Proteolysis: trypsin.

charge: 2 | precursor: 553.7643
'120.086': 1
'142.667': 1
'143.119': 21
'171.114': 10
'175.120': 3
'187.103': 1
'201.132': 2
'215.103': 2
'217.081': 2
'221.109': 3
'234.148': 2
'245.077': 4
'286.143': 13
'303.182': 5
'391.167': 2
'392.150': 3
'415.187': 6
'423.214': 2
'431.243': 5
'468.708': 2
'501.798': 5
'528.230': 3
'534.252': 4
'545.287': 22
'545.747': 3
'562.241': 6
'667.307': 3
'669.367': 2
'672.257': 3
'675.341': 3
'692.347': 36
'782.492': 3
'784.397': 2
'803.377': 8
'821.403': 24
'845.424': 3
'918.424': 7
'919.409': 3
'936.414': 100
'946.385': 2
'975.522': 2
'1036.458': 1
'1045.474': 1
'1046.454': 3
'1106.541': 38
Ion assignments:
175.12 → y1
303.18 → y2
431.24 → y3
545.29 → y4
692.35 → y5
821.40 → y6
936.41 → y7
468.71 → y7²⁺
171.11 → b2
286.14 → b3
415.19 → b4
562.24 → b5
675.34 → y5-NH3
803.38 → y6-H2O
918.42 → y7-H2O
919.41 → y7-NH3
143.12 → a2
1106.54 → precursor
215.10 → int VD
217.08 → int DE-CO
245.08 → int DE
391.17 → int EFN
392.15 → int DEF
Rank 1: AVDEFNQQR
Match probability: 0.99
Alternative assignments: nothing close
Modified residues: none; Molecular formula: C46H71N15O17; Calculated mass: 1105.5152 Da; Matched intensity: 86%; Cleavages seen: 7 of 8